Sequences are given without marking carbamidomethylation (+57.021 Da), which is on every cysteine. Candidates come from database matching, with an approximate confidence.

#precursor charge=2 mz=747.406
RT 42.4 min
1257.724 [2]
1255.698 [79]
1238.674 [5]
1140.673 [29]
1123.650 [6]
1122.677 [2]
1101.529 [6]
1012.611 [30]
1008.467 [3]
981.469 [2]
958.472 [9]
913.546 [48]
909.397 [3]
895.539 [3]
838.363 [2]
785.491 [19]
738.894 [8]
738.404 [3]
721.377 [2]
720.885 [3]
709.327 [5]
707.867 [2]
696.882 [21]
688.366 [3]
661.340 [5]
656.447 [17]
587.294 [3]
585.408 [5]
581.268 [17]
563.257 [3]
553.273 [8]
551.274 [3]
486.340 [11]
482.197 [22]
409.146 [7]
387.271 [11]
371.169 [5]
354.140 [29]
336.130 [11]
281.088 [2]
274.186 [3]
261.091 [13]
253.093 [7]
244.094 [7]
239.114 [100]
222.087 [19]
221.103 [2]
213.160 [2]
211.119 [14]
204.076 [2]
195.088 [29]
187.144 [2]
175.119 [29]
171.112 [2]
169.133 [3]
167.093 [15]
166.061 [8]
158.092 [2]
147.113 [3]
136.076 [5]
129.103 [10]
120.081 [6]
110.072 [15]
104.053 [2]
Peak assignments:
y1	175.119
y2	274.186
y3	387.271
y4	486.340
y5	585.408
y6	656.447
y7	785.491
y8	913.546
y9	1012.611
y10	1140.673
y11	1255.698
y12^2	696.882
b2	239.114
b3	354.140
b4	482.197
b5	581.268
b6	709.327
b7	838.363
b8	909.397
b9	1008.467
y1-17	158.092
y8-18	895.539
y10-17	1123.650
y11-17	1238.674
y12-17^2	688.366
b2-18	221.103
b3-18	336.130
b5-18	563.257
a2	211.119
a5	553.273
p-18^2	738.404
p-17^2	738.894
internal-AV	171.112
internal-VL	213.160
internal-DQ	244.094
internal-HD	253.093
imm. H	110.072
Best hit: THDQVQEAVVLVR, very strong
Mods: none | Formula: C64H108N20O21 | Calculated mass: 1492.7998 Da | Cleavages seen: 12 of 12 | Protein match: Non-ribosomal peptide synthetase/polyketide synthase (MXAN_3779, Q1D5W2) | Neutral mass: 1492.797 Da | Order taken from the database: none

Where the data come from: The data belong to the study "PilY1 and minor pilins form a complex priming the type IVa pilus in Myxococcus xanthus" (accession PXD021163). The biological material was derived from Myxococcus xanthus DK 1622. Sample details: strain: DK1622 derivative. Proteins were proteolysed with trypsin. Acquisition instrument: Q Exactive.